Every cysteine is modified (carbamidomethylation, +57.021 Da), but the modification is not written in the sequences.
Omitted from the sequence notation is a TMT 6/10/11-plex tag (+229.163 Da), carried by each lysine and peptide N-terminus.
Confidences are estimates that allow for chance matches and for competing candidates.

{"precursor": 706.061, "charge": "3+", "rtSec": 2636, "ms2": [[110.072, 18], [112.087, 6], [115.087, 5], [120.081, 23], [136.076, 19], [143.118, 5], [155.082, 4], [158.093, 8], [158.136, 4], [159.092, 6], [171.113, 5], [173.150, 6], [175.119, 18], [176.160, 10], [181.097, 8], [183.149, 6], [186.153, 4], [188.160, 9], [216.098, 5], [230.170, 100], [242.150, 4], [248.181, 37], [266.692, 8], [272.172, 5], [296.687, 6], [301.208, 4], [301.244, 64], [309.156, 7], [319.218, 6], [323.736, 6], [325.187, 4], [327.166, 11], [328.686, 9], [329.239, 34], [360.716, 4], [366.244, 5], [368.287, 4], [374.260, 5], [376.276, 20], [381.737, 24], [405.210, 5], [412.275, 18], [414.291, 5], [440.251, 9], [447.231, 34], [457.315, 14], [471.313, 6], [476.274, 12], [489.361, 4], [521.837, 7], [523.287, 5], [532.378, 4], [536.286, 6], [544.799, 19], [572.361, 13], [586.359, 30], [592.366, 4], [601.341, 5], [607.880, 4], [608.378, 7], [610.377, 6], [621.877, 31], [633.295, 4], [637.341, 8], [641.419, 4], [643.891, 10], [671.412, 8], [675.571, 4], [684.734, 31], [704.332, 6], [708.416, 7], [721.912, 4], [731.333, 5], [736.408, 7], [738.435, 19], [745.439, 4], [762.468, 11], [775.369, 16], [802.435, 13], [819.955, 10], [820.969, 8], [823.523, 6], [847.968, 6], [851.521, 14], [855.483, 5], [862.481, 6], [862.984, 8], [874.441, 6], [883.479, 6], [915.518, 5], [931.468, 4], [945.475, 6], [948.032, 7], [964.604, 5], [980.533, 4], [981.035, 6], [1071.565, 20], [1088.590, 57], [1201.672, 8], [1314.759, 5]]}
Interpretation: VM[+15.9949]PTQLIPNDTERK
Estimated confidence: 0.90
Mods: oxidation on M2 | Calculated monoisotopic mass: 2115.1764 Da | Explained intensity: 49% | Backbone bonds with an ion: 9 of 13 | Residues whose order the peaks leave open: P3-T4, P8-D10, T11-E12
Ion assignments:
112.087	imm. R-NH3
230.170	whole tag
266.692	y2^2+
301.244	a1
309.156	internal PTQ-H2O
325.187	internal IPN
327.166	internal PTQ
329.239	b1
376.276	y1
381.737	y4^2+
412.275	b2-CH4SO
440.251	internal PTQL
476.274	b2
532.378	y2
536.286	y7-NH3^2+
544.799	y7^2+
601.341	y8^2+
610.377	b4-CH4SO
684.734	precursor-CH4SO^3+
721.912	y10^2+
738.435	b5-CH4SO
745.439	y4-NH3
762.468	y4
802.435	b5
820.969	y12^2+
851.521	b6-CH4SO
915.518	b6
964.604	b7-CH4SO
1071.565	y7-NH3
1088.590	y7
1201.672	y8
1314.759	y9

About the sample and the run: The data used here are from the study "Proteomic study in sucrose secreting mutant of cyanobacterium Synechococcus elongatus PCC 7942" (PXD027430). Source organism: Synechococcus elongatus PCC 7942 = FACHB-805. Sample conditions: strain: PCC 7942. Proteins were subjected to digestion with trypsin. The mass spectrometer used for acquisition was Q Exactive HF.